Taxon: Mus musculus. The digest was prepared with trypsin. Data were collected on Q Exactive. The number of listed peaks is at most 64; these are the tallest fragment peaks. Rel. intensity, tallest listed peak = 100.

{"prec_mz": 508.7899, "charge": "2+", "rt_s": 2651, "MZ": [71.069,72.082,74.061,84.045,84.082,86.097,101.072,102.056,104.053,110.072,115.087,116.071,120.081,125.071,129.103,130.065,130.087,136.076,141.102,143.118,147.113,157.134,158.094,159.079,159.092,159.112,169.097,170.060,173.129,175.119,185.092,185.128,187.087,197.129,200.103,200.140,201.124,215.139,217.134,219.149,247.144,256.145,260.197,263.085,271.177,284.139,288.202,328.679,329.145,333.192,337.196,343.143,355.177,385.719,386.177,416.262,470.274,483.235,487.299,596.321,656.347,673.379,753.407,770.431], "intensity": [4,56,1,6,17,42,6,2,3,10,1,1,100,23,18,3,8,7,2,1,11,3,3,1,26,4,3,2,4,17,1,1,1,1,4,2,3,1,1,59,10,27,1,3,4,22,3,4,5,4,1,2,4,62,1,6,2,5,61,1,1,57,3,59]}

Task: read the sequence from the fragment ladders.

The precursor sits at m/z 508.7899 with charge 2+, so the neutral mass is 1015.565 Da.

With water plus a proton (19.018) as the starting point, the y ladder from the C-terminus reads:
y1 175.119: +156.101 = R
y2 288.202: +113.083 = L/I
y3 416.262: +128.060 = Q
y4 487.299: +71.037 = A
y5 673.379: +186.080 = W
y6 770.431: +97.052 = P
Interval from the last y ion to the full peptide (MH+): 246.14 = possibly F + V (order not shown)

Reading, N- to C-terminus: {246.14}PWAQLR (unresolved stretches are given as masses). I and L are not distinguished.

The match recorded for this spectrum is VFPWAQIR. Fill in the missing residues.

Gap 246.14 -> VF (246.137)
Peptide mass: 1015.560 Da (calculated).

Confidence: 99%
Annotation:
72.082 V immonium
84.045 Q-NH3 immonium
86.097 L/I immonium
101.072 Q immonium
120.081 F immonium
158.094 y1-NH3
159.092 W immonium
175.119 y1
200.103 internal-AQ
219.149 a2
247.144 b2
256.145 internal-PW-CO
271.177 y2-NH3
284.139 internal-PW
288.202 y2
328.679 y5-NH3^2
337.196 y5^2
355.177 internal-PWA
385.719 y6^2
416.262 y3
470.274 y4-NH3
483.235 internal-PWAQ
487.299 y4
596.321 internal-PWAQI
656.347 y5-NH3
673.379 y5
753.407 y6-NH3
770.431 y6